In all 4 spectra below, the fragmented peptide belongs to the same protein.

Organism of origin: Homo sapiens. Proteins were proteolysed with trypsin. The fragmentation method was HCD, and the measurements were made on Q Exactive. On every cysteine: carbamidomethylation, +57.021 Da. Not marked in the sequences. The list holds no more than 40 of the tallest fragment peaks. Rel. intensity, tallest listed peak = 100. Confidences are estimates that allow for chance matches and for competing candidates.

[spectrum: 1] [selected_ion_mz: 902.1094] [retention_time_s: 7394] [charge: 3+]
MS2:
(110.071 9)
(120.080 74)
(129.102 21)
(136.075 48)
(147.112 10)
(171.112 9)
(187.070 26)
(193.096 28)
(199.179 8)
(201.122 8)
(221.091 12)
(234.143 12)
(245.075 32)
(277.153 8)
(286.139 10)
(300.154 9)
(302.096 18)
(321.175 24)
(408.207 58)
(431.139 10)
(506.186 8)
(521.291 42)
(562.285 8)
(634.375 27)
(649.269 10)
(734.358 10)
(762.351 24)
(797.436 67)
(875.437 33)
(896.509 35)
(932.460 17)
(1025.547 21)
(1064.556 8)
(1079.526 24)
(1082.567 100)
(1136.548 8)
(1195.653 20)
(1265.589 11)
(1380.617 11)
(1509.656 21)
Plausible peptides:
* GYFSGHILGFGEDELGEVYILSSSK	99%
Peak annotations:
y1	147.11
y2	234.14
y3	321.18
y4	408.21
y5	521.29
y6	634.38
y7	797.44
y8	896.51
y9	1025.55
y10	1082.57
y11	1195.65
b2	221.09
b6	649.27
b7	762.35
b8	875.44
b9	932.46
b10	1079.53
b11	1136.55
b12	1265.59
b13	1380.62
b14	1509.66
y1-H2O	129.10
y10-H2O	1064.56
a2	193.10
a7	734.36
internal-LG	171.11
internal-GE	187.07
internal-LS	201.12
internal-ED	245.08
internal-YI	277.15
internal-GEV	286.14
internal-ELG	300.15
internal-GED	302.10
internal-GEDE	431.14
imm. H	110.07
imm. F	120.08
imm. Y	136.08

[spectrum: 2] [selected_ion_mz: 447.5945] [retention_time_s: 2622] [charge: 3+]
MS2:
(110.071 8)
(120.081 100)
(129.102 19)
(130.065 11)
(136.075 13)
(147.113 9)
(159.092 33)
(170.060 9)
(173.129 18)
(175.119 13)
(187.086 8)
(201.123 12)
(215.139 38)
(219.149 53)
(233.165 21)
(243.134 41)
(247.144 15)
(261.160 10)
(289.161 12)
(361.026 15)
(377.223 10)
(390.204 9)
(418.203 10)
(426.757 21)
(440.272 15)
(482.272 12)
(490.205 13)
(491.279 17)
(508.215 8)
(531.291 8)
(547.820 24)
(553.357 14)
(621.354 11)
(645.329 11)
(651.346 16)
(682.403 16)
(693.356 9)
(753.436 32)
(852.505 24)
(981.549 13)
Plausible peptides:
* VFLEVAELHRK	99%
Peak annotations:
y1	147.11
y3	440.27
y4	553.36
y5	682.40
y6	753.44
y6++	377.22
y7	852.51
y7++	426.76
y8	981.55
y8++	491.28
y9++	547.82
y10++	621.35
b2	247.14
y1-H2O	129.10
y8-H2O++	482.27
a2	219.15
internal-LE-CO	215.14
internal-FL-CO	233.17
internal-LE	243.13
internal-FL	261.16
internal-FLE	390.20
imm. H	110.07
imm. F	120.08

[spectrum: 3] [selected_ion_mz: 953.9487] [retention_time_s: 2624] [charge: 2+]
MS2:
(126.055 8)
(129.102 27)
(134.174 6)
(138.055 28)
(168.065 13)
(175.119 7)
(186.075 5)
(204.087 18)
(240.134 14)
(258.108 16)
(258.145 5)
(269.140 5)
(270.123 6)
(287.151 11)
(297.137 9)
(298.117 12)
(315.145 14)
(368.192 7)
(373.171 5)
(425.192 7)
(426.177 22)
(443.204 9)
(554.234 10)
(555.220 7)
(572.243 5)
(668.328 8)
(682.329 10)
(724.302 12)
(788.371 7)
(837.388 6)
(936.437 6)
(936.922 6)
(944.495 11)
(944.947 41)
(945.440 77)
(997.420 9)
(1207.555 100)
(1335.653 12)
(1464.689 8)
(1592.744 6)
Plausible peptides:
* QWQEKPLCLGTSGSCR	99%
Peak annotations:
y1	175.12
y7	724.30
y8	837.39
y9	997.42
y11	1207.56
y12	1335.65
y12++	668.33
y13	1464.69
y14	1592.74
b2	315.15
b3	443.20
b4	572.24
y14-NH3++	788.37
b2-H2O	297.14
b2-NH3	298.12
b3-H2O	425.19
b3-NH3	426.18
b4-H2O	554.23
b4-NH3	555.22
b5-H2O	682.33
a2	287.15
prec-H2O++	944.95
prec-NH3++	945.44
internal-EK-H2O	240.13
internal-QE	258.11
internal-EK	258.15

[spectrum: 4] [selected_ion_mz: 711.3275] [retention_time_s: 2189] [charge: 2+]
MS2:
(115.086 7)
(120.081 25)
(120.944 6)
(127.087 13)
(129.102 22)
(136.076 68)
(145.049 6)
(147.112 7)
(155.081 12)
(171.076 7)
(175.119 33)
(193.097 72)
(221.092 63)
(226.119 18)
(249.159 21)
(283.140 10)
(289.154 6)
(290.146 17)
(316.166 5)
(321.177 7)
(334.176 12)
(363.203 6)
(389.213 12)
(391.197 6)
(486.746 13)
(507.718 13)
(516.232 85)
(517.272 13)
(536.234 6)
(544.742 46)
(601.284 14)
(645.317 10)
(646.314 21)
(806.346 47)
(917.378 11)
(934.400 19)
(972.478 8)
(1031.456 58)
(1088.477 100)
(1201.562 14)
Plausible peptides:
* GYLGPQCEQVDR	99%
Peak annotations:
y1	175.12
y2	290.15
y3	389.21
y4	517.27
y5	646.31
y6	806.35
y7	934.40
y8	1031.46
y8++	516.23
y9	1088.48
y9++	544.74
y10	1201.56
y10++	601.28
b2	221.09
b3	334.18
b4	391.20
y7-NH3	917.38
y8-NH3++	507.72
y9-NH3++	536.23
b3-H2O	316.17
a2	193.10
a4	363.20
internal-GP-CO	127.09
internal-GP	155.08
internal-PQ	226.12
internal-GPQ	283.14
imm. Y	136.08

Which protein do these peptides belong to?
Hedgehog-interacting protein (HHIP, Q96QV1).

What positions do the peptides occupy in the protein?
VFLEVAELHRK (341-351), QWQEKPLCLGTSGSCR (529-544), GYFSGHILGFGEDELGEVYILSSSK (545-569), GYLGPQCEQVDR (660-671).

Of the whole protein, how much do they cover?
Sequence coverage is 9% (64 of 700 residues).